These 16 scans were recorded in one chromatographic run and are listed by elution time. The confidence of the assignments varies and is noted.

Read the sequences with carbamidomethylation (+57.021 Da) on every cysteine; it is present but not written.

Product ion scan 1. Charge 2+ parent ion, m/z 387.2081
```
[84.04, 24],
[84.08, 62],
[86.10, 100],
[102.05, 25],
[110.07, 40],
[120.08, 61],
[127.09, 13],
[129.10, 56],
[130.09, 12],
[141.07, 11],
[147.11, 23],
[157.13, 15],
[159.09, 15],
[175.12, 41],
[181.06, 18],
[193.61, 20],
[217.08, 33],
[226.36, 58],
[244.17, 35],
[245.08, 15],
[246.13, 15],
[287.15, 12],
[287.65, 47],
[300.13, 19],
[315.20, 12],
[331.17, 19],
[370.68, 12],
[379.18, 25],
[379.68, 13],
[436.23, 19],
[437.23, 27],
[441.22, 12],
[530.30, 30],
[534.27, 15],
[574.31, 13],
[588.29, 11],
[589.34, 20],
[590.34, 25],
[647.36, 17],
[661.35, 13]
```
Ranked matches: no confident match

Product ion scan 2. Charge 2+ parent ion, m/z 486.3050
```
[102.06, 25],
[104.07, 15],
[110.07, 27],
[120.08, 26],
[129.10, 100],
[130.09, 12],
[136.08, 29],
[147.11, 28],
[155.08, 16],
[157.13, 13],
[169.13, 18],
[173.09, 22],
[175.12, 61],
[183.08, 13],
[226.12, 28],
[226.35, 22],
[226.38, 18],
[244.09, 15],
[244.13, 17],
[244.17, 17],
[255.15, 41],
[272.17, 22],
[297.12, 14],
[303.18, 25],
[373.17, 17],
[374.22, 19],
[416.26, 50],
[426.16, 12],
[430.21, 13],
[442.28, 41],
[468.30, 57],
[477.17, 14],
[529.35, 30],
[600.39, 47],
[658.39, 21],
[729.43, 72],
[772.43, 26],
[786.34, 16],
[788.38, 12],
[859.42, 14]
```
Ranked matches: none found

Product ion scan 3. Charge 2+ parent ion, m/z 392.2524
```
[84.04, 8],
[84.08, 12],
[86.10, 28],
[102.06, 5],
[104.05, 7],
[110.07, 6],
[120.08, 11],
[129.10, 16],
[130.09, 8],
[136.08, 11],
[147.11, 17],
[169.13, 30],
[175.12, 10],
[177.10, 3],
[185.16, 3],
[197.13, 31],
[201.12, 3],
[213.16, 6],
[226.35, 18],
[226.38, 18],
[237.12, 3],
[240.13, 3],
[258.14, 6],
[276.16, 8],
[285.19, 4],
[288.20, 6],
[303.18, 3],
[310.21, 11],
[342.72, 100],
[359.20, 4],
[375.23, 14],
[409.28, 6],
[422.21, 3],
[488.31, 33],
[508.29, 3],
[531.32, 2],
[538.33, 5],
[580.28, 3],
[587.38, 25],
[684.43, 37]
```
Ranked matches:
1. VPVIVEK 0.95
Matched intensity: 76%
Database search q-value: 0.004
Order not shown by the fragments: none
Peak labels:
```
[84.04, 8] imm E-18,
[84.08, 12] imm K-17,
[86.10, 28] imm L/I,
[102.06, 5] imm E,
[104.05, 7] ?,
[110.07, 6] ?,
[120.08, 11] ?,
[129.10, 16] y1-18,
[130.09, 8] y1-17,
[136.08, 11] ?,
[147.11, 17] y1,
[169.13, 30] a2,
[175.12, 10] ?,
[177.10, 3] ?,
[185.16, 3] int(VI-28),
[197.13, 31] b2,
[201.12, 3] ?,
[213.16, 6] int(VI),
[226.35, 18] ?,
[226.38, 18] ?,
[237.12, 3] ?,
[240.13, 3] ?,
[258.14, 6] y2-18,
[276.16, 8] y2,
[285.19, 4] ?,
[288.20, 6] ?,
[303.18, 3] ?,
[310.21, 11] int(PVI),
[342.72, 100] y6^2+,
[359.20, 4] ?,
[375.23, 14] y3,
[409.28, 6] b4,
[422.21, 3] ?,
[488.31, 33] y4,
[508.29, 3] ?,
[531.32, 2] ?,
[538.33, 5] ?,
[580.28, 3] ?,
[587.38, 25] y5,
[684.43, 37] y6
```

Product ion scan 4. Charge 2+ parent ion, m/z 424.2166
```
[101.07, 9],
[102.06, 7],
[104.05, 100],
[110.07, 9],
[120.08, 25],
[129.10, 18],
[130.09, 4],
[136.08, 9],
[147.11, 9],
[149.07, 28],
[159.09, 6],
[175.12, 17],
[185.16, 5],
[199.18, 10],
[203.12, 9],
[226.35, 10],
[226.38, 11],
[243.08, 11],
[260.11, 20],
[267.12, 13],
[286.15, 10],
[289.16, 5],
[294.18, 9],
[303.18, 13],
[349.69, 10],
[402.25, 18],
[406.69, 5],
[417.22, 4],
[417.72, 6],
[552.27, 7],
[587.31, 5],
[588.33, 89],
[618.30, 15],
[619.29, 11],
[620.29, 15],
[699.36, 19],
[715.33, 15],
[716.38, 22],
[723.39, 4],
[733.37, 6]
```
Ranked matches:
1. MQWAVGR 0.75
Peak labels:
```
[101.07, 9] imm Q,
[102.06, 7] ?,
[104.05, 100] imm M,
[110.07, 9] ?,
[120.08, 25] ?,
[129.10, 18] ?,
[130.09, 4] ?,
[136.08, 9] ?,
[147.11, 9] ?,
[149.07, 28] ?,
[159.09, 6] imm W,
[175.12, 17] y1,
[185.16, 5] ?,
[199.18, 10] ?,
[203.12, 9] ?,
[226.35, 10] ?,
[226.38, 11] ?,
[243.08, 11] b2-17,
[260.11, 20] b2,
[267.12, 13] ?,
[286.15, 10] y5-17^2+,
[289.16, 5] ?,
[294.18, 9] ?,
[303.18, 13] ?,
[349.69, 10] ?,
[402.25, 18] y4,
[406.69, 5] ?,
[417.22, 4] ?,
[417.72, 6] ?,
[552.27, 7] ?,
[587.31, 5] ?,
[588.33, 89] y5,
[618.30, 15] ?,
[619.29, 11] ?,
[620.29, 15] ?,
[699.36, 19] y6-17,
[715.33, 15] ?,
[716.38, 22] y6,
[723.39, 4] ?,
[733.37, 6] ?
```

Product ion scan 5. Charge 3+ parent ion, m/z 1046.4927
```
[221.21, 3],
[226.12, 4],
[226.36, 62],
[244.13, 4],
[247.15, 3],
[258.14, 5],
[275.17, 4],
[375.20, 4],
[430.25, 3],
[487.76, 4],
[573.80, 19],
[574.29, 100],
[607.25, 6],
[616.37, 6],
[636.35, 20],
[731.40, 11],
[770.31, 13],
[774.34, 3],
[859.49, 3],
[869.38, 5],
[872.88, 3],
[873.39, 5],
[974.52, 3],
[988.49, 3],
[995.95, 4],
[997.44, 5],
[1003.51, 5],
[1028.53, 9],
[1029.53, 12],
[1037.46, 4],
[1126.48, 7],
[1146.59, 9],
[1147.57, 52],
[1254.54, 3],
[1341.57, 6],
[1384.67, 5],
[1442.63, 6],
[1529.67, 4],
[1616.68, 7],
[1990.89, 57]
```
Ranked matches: no confident match

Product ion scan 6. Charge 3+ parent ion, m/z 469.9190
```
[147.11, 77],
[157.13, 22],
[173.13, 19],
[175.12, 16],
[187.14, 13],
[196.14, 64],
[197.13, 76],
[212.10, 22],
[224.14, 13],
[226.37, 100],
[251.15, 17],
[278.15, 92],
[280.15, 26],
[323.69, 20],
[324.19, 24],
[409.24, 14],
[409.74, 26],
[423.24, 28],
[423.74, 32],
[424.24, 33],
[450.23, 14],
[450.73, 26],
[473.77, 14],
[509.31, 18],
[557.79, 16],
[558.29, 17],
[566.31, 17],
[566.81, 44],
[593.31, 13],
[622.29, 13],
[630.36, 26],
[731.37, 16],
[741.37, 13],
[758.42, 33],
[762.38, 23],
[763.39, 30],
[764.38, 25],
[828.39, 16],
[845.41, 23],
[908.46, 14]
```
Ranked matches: no confident match

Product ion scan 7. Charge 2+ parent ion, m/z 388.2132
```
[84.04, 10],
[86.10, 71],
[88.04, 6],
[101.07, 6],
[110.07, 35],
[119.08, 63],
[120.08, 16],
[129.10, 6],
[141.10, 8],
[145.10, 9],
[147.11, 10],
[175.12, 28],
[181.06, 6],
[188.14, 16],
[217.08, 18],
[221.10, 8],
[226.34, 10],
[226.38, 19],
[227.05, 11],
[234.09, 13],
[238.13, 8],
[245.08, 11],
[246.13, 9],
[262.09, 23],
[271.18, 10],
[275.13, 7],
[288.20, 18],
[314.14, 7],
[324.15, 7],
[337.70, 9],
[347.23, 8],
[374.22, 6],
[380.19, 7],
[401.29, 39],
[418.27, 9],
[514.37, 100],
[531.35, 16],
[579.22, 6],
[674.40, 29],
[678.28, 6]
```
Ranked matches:
1. DELASLK 0.70
Peak labels:
```
[84.04, 10] imm E-18,
[86.10, 71] imm L/I,
[88.04, 6] a1,
[101.07, 6] ?,
[110.07, 35] ?,
[119.08, 63] ?,
[120.08, 16] ?,
[129.10, 6] y1-18,
[141.10, 8] ?,
[145.10, 9] ?,
[147.11, 10] y1,
[175.12, 28] ?,
[181.06, 6] ?,
[188.14, 16] ?,
[217.08, 18] a2,
[221.10, 8] ?,
[226.34, 10] ?,
[226.38, 19] ?,
[227.05, 11] ?,
[234.09, 13] ?,
[238.13, 8] ?,
[245.08, 11] b2,
[246.13, 9] ?,
[262.09, 23] ?,
[271.18, 10] ?,
[275.13, 7] ?,
[288.20, 18] ?,
[314.14, 7] ?,
[324.15, 7] ?,
[337.70, 9] ?,
[347.23, 8] y3,
[374.22, 6] ?,
[380.19, 7] ?,
[401.29, 39] ?,
[418.27, 9] y4,
[514.37, 100] ?,
[531.35, 16] y5,
[579.22, 6] ?,
[674.40, 29] ?,
[678.28, 6] ?
```

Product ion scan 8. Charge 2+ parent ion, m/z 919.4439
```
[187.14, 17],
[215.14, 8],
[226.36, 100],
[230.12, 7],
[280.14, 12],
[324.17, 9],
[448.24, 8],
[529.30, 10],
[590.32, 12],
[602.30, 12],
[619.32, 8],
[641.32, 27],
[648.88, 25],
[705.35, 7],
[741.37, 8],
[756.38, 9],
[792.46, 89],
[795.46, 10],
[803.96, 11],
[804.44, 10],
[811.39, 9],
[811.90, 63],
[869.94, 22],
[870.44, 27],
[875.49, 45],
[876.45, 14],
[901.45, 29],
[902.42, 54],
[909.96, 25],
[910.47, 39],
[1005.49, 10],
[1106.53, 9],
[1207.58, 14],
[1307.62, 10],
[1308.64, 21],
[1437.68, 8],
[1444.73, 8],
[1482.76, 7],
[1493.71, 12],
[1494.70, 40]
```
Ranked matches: no confident match

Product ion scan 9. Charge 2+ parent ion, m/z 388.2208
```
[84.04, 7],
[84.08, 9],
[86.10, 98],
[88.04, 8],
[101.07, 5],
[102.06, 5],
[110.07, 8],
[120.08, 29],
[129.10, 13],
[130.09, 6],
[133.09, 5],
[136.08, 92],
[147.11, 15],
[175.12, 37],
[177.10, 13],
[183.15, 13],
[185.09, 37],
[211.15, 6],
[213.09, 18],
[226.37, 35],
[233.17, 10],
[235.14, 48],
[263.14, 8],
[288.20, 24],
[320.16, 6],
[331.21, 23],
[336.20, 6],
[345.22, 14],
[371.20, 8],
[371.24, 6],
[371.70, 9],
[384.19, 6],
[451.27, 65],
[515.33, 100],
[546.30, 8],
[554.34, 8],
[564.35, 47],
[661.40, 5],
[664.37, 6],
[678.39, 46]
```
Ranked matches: none found

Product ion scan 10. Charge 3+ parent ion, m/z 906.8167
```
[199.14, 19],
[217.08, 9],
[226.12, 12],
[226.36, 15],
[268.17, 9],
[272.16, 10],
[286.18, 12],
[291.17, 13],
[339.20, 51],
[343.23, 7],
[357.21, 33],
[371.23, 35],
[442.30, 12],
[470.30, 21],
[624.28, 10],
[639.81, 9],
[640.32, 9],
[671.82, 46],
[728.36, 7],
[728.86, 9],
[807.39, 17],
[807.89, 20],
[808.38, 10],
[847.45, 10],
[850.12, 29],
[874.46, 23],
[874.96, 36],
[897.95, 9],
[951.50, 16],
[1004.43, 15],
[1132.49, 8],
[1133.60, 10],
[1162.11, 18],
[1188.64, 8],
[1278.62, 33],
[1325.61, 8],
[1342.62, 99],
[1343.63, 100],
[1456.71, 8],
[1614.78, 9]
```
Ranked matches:
1. AVPQGPPGLPPRPPLSSSSPQPSQPSR 0.60
Peak labels:
```
[199.14, 19] ?,
[217.08, 9] ?,
[226.12, 12] ?,
[226.36, 15] ?,
[268.17, 9] b3,
[272.16, 10] ?,
[286.18, 12] ?,
[291.17, 13] ?,
[339.20, 51] ?,
[343.23, 7] ?,
[357.21, 33] ?,
[371.23, 35] ?,
[442.30, 12] ?,
[470.30, 21] ?,
[624.28, 10] ?,
[639.81, 9] ?,
[640.32, 9] ?,
[671.82, 46] ?,
[728.36, 7] ?,
[728.86, 9] ?,
[807.39, 17] ?,
[807.89, 20] ?,
[808.38, 10] ?,
[847.45, 10] ?,
[850.12, 29] ?,
[874.46, 23] ?,
[874.96, 36] ?,
[897.95, 9] ?,
[951.50, 16] y18^2+,
[1004.43, 15] ?,
[1132.49, 8] ?,
[1133.60, 10] y22^2+,
[1162.11, 18] y23^2+,
[1188.64, 8] ?,
[1278.62, 33] ?,
[1325.61, 8] ?,
[1342.62, 99] ?,
[1343.63, 100] ?,
[1456.71, 8] ?,
[1614.78, 9] ?
```

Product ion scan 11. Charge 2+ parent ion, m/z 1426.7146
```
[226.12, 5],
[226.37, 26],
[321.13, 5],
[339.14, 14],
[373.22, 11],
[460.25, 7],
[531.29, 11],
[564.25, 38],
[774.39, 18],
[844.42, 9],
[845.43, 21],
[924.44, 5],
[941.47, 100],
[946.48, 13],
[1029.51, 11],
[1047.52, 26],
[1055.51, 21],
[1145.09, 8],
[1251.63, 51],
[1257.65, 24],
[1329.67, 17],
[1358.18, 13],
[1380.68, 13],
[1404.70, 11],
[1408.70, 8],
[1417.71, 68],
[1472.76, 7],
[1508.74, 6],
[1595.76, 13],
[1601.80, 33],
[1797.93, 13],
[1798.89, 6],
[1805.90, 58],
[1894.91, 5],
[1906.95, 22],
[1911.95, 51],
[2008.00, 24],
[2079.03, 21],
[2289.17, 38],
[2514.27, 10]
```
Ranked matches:
1. HGGSPQPLATTPLSQEPVNPPSEASPTR 0.99
Matched intensity: 94%
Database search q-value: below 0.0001
Order not shown by the fragments: G3-S4, P5-Q6, P7-L8, P12-L13, P17-V18, P21-E23, P26-R28
Peak labels:
```
[226.12, 5] int(PQ),
[226.37, 26] ?,
[321.13, 5] b4-18,
[339.14, 14] b4,
[373.22, 11] y3,
[460.25, 7] y4,
[531.29, 11] y5,
[564.25, 38] b6,
[774.39, 18] b8,
[844.42, 9] y8,
[845.43, 21] b9,
[924.44, 5] y9-17,
[941.47, 100] y9,
[946.48, 13] b10,
[1029.51, 11] b11-18,
[1047.52, 26] b11,
[1055.51, 21] y10,
[1145.09, 8] y22^2+,
[1251.63, 51] y12,
[1257.65, 24] b13,
[1329.67, 17] y26^2+,
[1358.18, 13] y27^2+,
[1380.68, 13] y13,
[1404.70, 11] ?,
[1408.70, 8] ?,
[1417.71, 68] prec-18^2+,
[1472.76, 7] b15,
[1508.74, 6] y14,
[1595.76, 13] y15,
[1601.80, 33] b16,
[1797.93, 13] b18,
[1798.89, 6] ?,
[1805.90, 58] y17,
[1894.91, 5] b19-17,
[1906.95, 22] y18,
[1911.95, 51] b19,
[2008.00, 24] y19,
[2079.03, 21] y20,
[2289.17, 38] y22,
[2514.27, 10] y24
```

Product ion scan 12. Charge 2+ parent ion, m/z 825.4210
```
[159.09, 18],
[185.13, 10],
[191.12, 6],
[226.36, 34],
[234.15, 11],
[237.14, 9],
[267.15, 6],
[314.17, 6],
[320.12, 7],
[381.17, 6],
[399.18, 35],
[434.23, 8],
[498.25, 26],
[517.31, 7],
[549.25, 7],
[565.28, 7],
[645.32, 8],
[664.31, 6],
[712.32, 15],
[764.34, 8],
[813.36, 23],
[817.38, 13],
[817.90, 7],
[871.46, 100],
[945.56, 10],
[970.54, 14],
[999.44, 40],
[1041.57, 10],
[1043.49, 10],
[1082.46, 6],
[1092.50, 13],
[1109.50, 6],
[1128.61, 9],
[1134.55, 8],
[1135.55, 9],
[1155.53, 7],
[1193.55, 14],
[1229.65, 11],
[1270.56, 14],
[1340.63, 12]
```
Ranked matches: not identified

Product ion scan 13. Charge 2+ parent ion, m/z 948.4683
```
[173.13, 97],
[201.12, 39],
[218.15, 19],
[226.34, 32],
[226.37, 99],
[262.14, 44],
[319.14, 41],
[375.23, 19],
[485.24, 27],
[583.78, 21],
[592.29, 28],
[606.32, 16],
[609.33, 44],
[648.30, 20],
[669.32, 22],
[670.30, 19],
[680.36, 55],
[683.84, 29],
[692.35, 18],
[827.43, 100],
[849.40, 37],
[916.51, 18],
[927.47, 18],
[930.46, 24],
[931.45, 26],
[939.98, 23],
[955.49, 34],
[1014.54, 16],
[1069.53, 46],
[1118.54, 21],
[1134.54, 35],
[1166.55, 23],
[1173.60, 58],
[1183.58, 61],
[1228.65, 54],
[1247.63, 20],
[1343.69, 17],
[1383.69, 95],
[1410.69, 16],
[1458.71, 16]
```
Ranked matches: no peptide assigned

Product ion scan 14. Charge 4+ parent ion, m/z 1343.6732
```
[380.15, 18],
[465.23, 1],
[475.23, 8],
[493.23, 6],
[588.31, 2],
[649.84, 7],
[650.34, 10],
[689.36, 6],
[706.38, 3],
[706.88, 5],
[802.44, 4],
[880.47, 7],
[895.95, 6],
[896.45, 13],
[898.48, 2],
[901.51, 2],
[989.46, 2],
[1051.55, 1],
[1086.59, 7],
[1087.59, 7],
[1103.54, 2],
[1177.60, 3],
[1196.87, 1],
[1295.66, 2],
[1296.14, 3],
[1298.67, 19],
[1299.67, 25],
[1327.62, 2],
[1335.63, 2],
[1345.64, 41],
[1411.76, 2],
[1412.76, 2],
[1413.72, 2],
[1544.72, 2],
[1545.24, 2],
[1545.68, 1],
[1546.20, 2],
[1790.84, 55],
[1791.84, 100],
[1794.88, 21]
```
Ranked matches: none found

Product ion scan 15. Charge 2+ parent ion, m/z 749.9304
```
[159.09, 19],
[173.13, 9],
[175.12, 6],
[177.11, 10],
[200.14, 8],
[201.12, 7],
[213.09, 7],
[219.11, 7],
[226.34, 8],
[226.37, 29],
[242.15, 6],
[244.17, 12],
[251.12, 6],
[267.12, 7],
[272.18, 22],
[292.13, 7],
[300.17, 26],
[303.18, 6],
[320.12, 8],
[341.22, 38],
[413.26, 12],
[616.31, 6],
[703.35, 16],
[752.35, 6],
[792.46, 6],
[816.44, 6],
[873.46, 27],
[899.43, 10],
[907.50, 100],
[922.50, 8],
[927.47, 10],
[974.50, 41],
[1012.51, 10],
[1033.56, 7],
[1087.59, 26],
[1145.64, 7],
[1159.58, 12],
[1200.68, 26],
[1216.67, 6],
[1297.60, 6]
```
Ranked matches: unassigned
A peptide near this m/z would explain some peaks: WLLLTGISAQQNR/2 at m/z 750.42, with y1 175.12; b2 300.17; b3 413.26; y5 616.31; y6 703.35; y7 816.44; y8 873.46; y9 974.50; y10 1087.59; y11 1200.68

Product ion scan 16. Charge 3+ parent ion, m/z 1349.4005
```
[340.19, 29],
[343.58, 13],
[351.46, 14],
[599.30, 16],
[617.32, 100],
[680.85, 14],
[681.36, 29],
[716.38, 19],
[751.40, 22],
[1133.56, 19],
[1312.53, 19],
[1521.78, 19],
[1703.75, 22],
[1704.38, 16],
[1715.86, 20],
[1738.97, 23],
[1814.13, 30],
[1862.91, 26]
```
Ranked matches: no reliable match

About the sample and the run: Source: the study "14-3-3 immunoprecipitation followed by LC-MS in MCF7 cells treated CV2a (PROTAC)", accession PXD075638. The sample under study is from Homo sapiens. Pan-14-3-3 antibody immunoprecipitation from 1 mg lysate on protein A/G magnetic beads, on-bead trypsin digestion, C18 desalting; nanoLC C18 50 cm, 68 min gradient, Orbitrap Exploris 480, DDA HCD positive mode. The sample: strain: MCF7; material: cells; extract: pan-14-3-3 immunoprecipitation. Protease for the digest: trypsin. Acquisition: HCD on Orbitrap Exploris 480.